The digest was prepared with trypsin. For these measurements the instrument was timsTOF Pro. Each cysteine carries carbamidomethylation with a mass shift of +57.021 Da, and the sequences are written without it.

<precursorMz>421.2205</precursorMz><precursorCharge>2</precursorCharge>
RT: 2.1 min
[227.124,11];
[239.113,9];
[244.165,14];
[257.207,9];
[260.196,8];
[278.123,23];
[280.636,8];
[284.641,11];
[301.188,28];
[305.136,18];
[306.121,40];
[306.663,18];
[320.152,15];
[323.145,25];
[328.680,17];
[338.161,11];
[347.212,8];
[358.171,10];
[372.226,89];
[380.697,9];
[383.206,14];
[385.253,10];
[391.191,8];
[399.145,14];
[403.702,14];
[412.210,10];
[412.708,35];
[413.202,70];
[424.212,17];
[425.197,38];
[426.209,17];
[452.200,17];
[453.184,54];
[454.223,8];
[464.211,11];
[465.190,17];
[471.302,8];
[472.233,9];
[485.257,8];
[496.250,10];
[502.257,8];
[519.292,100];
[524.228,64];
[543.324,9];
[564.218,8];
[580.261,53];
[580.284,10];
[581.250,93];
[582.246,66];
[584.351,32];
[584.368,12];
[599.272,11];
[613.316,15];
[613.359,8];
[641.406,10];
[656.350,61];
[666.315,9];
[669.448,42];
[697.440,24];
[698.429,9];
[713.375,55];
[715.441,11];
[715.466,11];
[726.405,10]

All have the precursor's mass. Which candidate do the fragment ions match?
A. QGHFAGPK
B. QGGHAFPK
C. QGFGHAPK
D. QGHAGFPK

Which one? A, QGHFAGPK. The counts of b and y ions that match are 8 for A, 4 for B, 4 for C and 6 for D.

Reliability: 0.99
Peak assignments: 519.292 is y5; 581.250 is b6-NH3; 372.226 is y4; 524.228 is b5-NH3; 656.350 is y6; 713.375 is y7; 453.184 is b4-NH3; 580.261 is b6-H2O; 306.121 is b3-NH3; 412.708 is p-NH3²⁺; 301.188 is y3; 323.145 is b3; 305.136 is b3-H2O; 328.680 is y6²⁺; 452.200 is b4-H2O; 244.165 is y2; 412.210 is p-H2O²⁺